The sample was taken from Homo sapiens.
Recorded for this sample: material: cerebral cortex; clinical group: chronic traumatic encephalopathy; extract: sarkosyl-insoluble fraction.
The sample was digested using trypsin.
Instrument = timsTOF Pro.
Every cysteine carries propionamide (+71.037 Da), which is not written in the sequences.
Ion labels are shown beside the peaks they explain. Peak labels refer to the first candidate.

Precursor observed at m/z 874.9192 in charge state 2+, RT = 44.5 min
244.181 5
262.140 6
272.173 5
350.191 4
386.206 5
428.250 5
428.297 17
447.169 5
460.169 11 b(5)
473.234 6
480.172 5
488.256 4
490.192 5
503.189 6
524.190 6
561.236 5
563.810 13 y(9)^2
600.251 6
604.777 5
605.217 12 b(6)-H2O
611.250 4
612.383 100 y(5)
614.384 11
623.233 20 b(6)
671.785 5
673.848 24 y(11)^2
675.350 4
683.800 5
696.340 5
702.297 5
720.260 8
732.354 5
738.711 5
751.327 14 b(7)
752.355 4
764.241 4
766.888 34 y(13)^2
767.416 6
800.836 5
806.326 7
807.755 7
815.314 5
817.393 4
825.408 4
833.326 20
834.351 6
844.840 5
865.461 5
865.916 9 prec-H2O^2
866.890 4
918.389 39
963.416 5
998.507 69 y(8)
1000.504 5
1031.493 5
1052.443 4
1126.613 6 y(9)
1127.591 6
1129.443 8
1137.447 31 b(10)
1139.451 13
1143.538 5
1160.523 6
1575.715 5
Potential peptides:
1) TDGEGYKPCDPQVIR (prob. 0.90)
Precursor error: +2.2 ppm
Share of listed intensity explained: 50%
Bonds covered: 6 of 14
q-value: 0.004
Precursor neutral mass: 1747.824 Da
Specificity: one end was not made by the enzyme
Stretches of unproven order: T1-D2, G3-E4, P8-D10, P11-R15